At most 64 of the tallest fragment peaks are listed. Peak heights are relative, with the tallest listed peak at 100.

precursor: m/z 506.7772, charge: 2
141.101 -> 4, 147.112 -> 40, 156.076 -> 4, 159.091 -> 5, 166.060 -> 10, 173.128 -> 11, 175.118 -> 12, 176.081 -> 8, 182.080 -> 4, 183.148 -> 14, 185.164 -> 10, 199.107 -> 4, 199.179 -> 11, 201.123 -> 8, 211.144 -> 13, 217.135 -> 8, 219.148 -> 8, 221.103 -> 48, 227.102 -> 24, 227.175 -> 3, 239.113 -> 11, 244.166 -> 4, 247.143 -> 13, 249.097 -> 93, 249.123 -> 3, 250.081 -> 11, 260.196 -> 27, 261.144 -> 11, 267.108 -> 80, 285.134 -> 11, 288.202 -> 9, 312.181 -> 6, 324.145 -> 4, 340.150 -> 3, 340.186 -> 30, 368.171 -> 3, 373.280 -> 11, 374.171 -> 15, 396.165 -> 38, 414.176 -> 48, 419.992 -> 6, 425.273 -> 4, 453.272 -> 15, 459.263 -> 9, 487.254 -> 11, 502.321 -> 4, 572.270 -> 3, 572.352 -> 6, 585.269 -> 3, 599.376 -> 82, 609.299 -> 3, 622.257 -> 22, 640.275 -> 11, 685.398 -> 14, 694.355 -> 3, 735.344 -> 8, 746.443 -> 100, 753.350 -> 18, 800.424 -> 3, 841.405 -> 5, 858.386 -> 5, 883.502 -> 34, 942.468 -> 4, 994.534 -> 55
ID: EHFPEILK
Reliability: 99%
Modified residues: none; Calculated monoisotopic mass: 1011.5389 Da; Backbone bonds with an ion: 7 of 7; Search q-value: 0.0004; Protein: Melanoma-associated antigen B2 (MAGEB2, O15479); Protein's organism: Homo sapiens; Neutral mass: 1011.540 Da; Residues the ladder does not order: none
Identified fragments:
* 746.443 = y6
* 249.097 = b2-18
* 599.376 = y5
* 267.108 = b2
* 414.176 = b3
* 147.112 = y1
* 396.165 = b3-18
* 883.502 = y7
* 340.186 = internal PEI
* 260.196 = y2
* 227.102 = internal PE
* 622.257 = b5-18
* 753.350 = b6
* 453.272 = internal PEIL
* 374.171 = internal FPE
* 285.134 = internal HF
* 487.254 = internal FPEI
* 640.275 = b5
* 199.179 = internal IL-28
* 239.113 = a2
* 373.280 = y3
* 735.344 = b6-18
* 199.107 = internal PE-28
* 502.321 = y4
* 227.175 = internal IL

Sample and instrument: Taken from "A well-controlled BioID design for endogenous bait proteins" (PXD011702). The sample derives from Homo sapiens. Proteins were digested with trypsin. The mass spectrometer used for acquisition was Q Exactive. The peak lists were processed by MaxQuant, which moves fragments of known charge to their 1+ m/z.